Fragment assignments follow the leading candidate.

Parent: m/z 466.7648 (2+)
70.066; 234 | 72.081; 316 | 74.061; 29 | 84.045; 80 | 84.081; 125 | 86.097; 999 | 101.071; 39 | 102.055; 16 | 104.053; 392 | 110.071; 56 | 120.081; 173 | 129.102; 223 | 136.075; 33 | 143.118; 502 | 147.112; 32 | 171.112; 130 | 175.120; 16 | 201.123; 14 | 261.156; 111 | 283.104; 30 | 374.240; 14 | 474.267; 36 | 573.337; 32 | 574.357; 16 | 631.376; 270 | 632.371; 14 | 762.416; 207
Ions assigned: 86.10 = immonium L/I, 143.12 = a2+, 104.05 = immonium M, 631.38 = y7+, 129.10 = y1-H2O+, 762.42 = y8+, 171.11 = b2+, 84.08 = immonium K-NH3, 261.16 = y3+, 147.11 = y1+, 574.36 = y6+, 201.12 = int(SL), 374.24 = y4+
Possible identities:
1. GLMGSLLGGK	0.99
Formula: C40H73N11O12S
Theoretical neutral mass: 931.5161 Da
Precursor mass error: -1.1 ppm
Order not shown by the fragments: G1-L2, S5-L6

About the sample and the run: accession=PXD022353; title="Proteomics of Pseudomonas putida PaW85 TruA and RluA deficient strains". Material from Pseudomonas putida KT2440 was analysed. Sample conditions: strain: PaW85 (KT2440 isogenic); material: whole cells; genotype: rluA deletion; medium: M9 glucose + casamino acids; time: mid-log phase. The digestion used trypsin. Acquired on LTQ Orbitrap XL.